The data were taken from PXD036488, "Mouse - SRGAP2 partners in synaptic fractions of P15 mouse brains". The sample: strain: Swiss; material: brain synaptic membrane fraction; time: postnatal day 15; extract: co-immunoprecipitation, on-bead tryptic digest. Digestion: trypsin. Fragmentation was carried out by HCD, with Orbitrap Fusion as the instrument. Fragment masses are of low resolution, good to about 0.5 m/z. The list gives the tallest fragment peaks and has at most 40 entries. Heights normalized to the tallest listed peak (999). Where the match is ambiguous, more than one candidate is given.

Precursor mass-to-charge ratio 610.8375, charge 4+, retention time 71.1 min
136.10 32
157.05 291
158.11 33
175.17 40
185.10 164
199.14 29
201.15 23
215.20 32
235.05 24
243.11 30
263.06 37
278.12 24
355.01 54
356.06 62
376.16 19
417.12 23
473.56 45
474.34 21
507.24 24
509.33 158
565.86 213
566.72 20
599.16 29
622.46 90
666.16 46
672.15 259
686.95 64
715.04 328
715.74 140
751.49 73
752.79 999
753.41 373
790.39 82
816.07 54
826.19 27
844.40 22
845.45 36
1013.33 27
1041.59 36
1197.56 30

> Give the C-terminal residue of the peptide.
Arginine, i.e. R.

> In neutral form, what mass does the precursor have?
2439.321 Da [(m/z − 1.00728) × 4].

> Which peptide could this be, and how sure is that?
ALLEQRVEEELLALQTGRSER
Match probability: 99%

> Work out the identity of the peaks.
157.05 a(2) or y(1)-H2O; 175.17 y(1); 185.10 b(2); 417.12 y(7)++; 509.33 y(9)++; 565.86 y(10)++; 599.16 b(10)++; 622.46 y(11)++; 672.15 y(17)+++; 686.95 y(12)++; 715.04 y(18)+++; 751.49 y(13)++; 752.79 y(19)+++; 790.39 y(20)+++; 816.07 y(14)++; 1197.56 b(10)

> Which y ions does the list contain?
y1, y7, y9, y10, y11, y12, y13, y14, y17, y18, y19 and y20.

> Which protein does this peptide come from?
Isoform 2 of Serine/threonine-protein kinase TAO2 (Taok2, Q6ZQ29-2), residues 878 to 898; it is shared, with other genes numbering 1.